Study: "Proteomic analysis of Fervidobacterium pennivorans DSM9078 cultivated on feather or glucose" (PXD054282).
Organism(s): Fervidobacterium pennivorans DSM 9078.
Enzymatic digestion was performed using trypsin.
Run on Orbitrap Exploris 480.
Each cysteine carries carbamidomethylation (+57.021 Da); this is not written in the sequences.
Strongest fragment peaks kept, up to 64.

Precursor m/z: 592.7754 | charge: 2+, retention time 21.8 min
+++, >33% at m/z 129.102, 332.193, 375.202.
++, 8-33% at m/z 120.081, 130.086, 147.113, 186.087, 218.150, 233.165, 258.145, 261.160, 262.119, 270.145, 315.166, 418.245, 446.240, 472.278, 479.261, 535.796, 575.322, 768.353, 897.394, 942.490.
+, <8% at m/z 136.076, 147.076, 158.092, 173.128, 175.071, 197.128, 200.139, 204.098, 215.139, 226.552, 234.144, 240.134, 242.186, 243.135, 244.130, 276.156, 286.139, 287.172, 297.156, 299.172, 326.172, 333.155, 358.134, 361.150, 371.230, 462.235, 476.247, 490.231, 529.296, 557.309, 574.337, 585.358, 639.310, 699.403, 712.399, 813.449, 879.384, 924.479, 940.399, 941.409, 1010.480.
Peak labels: 147.113 = y1; 234.144 = y2; 476.247 = y4; 639.310 = y5; 768.353 = y6; 897.394 = y7; 1010.480 = y8; 175.071 = b2; 129.102 = y1-H2O; 130.086 = y1-NH3; 879.384 = y7-H2O; 270.145 = b3-H2O; 147.076 = a2; 136.076 = Imm-Y
Match: SSLEEYNQSK
Match confidence: highly likely
Alternatives: n/a
Elemental formula: C49H77N13O21
Mass error: +0.5 ppm
Intensity explained: 28%
Bonds covered: 7 of 9
Protein match: Chromosome partition protein Smc (smc, H9UEK4)
Protein positions: 456-465
Organism: Fervidobacterium pennivorans
Precursor neutral mass: 1183.536 Da
Order taken from the database: N7-Q8